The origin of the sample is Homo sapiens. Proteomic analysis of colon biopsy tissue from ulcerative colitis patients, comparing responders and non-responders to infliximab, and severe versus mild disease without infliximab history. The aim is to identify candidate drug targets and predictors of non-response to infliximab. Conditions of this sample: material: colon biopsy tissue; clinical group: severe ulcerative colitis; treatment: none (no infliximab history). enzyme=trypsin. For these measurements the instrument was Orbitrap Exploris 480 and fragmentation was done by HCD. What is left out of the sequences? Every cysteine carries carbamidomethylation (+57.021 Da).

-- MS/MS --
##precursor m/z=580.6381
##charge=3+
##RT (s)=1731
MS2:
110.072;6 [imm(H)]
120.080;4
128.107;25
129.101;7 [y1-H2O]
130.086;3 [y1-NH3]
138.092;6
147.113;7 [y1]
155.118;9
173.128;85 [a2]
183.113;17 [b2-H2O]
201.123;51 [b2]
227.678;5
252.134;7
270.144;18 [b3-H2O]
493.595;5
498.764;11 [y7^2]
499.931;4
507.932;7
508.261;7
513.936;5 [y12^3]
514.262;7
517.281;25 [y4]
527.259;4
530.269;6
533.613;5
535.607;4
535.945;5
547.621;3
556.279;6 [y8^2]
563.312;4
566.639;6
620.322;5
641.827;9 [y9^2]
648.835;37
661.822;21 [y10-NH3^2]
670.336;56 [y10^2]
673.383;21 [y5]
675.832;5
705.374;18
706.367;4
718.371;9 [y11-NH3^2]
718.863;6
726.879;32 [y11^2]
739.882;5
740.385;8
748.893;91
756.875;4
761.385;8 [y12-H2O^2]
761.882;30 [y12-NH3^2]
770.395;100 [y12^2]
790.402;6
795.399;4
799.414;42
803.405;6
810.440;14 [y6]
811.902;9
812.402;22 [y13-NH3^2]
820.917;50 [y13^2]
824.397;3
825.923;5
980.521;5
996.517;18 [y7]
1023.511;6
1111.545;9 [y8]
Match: VTSLGK(carb)DWHRPCLK
Confidence: strong
Molecular formula: C76H122N24O21S
Cleavages seen: 11 of 13
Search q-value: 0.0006
Source protein: Cysteine-rich protein 1 (CRIP1, P50238)
Residues: 17-30
Neutral mass: 1738.892 Da